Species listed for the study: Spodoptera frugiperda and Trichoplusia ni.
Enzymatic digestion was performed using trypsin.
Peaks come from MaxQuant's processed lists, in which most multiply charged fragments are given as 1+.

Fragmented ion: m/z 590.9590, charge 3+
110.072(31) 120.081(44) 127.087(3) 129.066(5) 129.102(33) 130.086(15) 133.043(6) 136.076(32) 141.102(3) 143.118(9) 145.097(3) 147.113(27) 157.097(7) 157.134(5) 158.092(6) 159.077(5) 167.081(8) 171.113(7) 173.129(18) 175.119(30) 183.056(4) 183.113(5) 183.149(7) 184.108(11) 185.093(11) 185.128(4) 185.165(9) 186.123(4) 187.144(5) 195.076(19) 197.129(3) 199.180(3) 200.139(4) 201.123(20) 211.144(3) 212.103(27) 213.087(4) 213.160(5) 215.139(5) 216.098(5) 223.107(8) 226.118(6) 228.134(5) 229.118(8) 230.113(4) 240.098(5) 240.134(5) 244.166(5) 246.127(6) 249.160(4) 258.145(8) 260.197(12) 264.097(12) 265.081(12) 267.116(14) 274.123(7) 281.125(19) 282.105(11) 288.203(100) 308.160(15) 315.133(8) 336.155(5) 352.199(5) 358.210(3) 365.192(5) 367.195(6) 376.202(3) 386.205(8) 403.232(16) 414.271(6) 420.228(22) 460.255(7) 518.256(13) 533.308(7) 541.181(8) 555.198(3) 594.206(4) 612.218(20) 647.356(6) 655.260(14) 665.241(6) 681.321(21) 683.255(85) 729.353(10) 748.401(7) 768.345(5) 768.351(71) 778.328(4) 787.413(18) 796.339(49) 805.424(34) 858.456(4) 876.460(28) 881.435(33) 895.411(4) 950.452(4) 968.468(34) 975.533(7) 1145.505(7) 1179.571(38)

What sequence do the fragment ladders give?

Neutral mass 1769.855 Da (precursor m/z 590.9590, 3+).

Here is the y series, read from the C-terminus and starting from water plus a proton (19.018):
y1 147.113: +128.095 = K
y2 260.197: +113.084 = L/I
y3 420.228: +160.031 = C(+57.02)
y4 533.308: +113.080 = L/I
y5 647.356: +114.048 = N
y6 748.401: +101.045 = T
y7 805.424: +57.023 = G
y8 876.460: +71.036 = A
y9 975.533: +99.073 = V
Step from the last y ion to MH+: 795.33 = a gap, left open

b ions: N-terminus first, starting mass one proton (1.007):
b 129.066: +128.059 = possibly Q, or A + G
b 541.181: +412.115 = a gap, left open
b 612.218: +71.037 = A
b 683.255: +71.037 = A
b 796.339: +113.084 = L/I
b 895.411: +99.072 = V

Partial sequence: <128.059><412.115>AALVAGTNLC[Carbamidomethyl]LK. Each L may be isoleucine.

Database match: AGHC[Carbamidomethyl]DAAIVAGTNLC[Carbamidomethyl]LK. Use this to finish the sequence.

Gap 128.059 -> AG (128.059)
Gap 412.115 -> HC[Carbamidomethyl]D (412.117)
The whole peptide comes to 1769.855 Da, against 1769.855 measured.

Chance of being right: 99%
Peaks accounted for: imm. H 110.07, b(2) 129.07, y(1)-H2O 129.10, y(1)-NH3 130.09, imm. C(cam) 133.04, y(1) 147.11, int AGT-H2O 212.10, int VAG 228.13, int AGT 230.11, y(2) 260.20, int GTNL 386.21, y(3) 420.23, y(4) 533.31, b(5) 541.18, b(6)-H2O 594.21, b(6) 612.22, y(5) 647.36, a(7) 655.26, b(7)-H2O 665.24, b(7) 683.26, y(6) 748.40, a(8) 768.35, b(8)-H2O 778.33, y(7)-H2O 787.41, b(8) 796.34, y(7) 805.42, y(8)-H2O 858.46, y(8) 876.46, b(9) 895.41, y(9) 975.53